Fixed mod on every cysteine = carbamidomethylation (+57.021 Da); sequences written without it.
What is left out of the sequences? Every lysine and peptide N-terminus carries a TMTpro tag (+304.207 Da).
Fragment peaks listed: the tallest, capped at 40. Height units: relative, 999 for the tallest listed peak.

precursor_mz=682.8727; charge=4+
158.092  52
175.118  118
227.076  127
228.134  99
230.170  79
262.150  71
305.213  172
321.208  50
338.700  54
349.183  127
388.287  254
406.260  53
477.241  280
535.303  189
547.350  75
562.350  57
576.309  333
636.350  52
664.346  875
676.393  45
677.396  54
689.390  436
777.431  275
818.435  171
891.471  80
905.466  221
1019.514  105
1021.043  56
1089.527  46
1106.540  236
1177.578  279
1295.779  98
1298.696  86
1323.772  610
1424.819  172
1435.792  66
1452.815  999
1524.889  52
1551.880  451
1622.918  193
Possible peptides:
1) TEELNKEVASNSELVQSSR, firm, 99%
Precursor mass error: +3.0 ppm
Bond coverage: 18 of 18
Protein's organism: Homo sapiens
Residues whose order the peaks leave open: none
Matched peaks:
158.092  52 "y1-NH3"
175.118  118 "y1"
227.076  127 "unknown"
228.134  99 "int(LN)"
230.170  79 "unknown"
262.150  71 "y2"
305.213  172 "cleaved tag"
321.208  50 "unknown"
338.700  54 "unknown"
349.183  127 "y3"
388.287  254 "unknown"
406.260  53 "b1"
477.241  280 "y4"
535.303  189 "b2"
547.350  75 "int(NK)"
562.350  57 "int(KE)"
576.309  333 "y5"
636.350  52 "a3"
664.346  875 "b3"
676.393  45 "int(NKE)"
677.396  54 "unknown"
689.390  436 "y6"
777.431  275 "b4"
818.435  171 "y7"
891.471  80 "b5"
905.466  221 "y8"
1019.514  105 "y9"
1021.043  56 "unknown"
1089.527  46 "unknown"
1106.540  236 "y10"
1177.578  279 "y11"
1295.779  98 "a6"
1298.696  86 "unknown"
1323.772  610 "b6"
1424.819  172 "a7"
1435.792  66 "b7-NH3"
1452.815  999 "b7"
1524.889  52 "unknown"
1551.880  451 "b8"
1622.918  193 "b9"

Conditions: Organism(s): Rattus norvegicus. Recorded for this sample: material: primary neurons. Peptides were produced with trypsin as the protease. Mass spectrometer used: Orbitrap Exploris 480. Peaks come from MaxQuant's processed lists, in which most multiply charged fragments are given as 1+.